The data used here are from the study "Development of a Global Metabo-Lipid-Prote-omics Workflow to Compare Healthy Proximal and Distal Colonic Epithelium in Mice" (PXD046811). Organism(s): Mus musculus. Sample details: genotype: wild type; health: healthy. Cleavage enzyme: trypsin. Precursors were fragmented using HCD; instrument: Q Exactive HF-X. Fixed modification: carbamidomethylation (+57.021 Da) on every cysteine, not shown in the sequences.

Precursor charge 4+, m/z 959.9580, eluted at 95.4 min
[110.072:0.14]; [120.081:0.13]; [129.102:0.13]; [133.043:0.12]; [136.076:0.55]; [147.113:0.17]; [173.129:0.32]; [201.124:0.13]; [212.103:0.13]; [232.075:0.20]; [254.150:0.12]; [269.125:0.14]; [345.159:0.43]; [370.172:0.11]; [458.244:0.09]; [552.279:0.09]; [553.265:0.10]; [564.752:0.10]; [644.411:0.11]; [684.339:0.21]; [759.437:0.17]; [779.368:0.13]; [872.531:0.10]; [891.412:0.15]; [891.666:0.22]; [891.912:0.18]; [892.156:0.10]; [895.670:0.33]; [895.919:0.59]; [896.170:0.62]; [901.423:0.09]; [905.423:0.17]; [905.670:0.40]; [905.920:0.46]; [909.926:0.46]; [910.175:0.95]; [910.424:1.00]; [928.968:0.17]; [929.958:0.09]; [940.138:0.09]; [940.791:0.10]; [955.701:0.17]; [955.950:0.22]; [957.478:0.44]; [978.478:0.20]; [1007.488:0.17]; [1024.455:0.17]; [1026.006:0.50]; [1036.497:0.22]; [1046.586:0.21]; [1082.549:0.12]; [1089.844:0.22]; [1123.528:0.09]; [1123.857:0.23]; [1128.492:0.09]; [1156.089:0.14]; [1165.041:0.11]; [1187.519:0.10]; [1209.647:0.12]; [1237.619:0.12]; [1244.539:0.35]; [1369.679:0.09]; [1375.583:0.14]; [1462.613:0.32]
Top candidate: SLGPNTCSSNGSSLYFIHGPNLYCYSSIDKLNAAK selected as M+1
Est. probability: 0.65
Alternative assignments: SLGPNTCSSN(+0.98)GSSLYFIHGPNLYCYSSIDKLNAAK, probability 0.25
Protein: Hemopexin (Hpx, Q91X72); Location: 410-444; Organism: Mus musculus; Observed mass: 3835.803 Da (M+1 peak)
Explained peaks (top candidate):
* 147.113 = y1
* 644.411 = y6
* 759.437 = y7
* 1046.586 = y10
* 1209.647 = y11
* 1369.679 = y12
* 928.968 = y16 2+
* 957.478 = y17 2+
* 1026.006 = y18 2+
* 684.339 = y18 3+
* 1082.549 = y19 2+
* 1156.089 = y20 2+
* 1237.619 = y21 2+
* 940.138 = y25 3+
* 201.124 = b2
* 129.102 = y1-H2O
* 552.279 = b6-H2O
* 553.265 = b6-NH3
* 173.129 = a2
* 269.125 = internal GPN
* 370.172 = internal GPNT
* 110.072 = immonium H
* 120.081 = immonium F
* 133.043 = immonium C(cam)
* 136.076 = immonium Y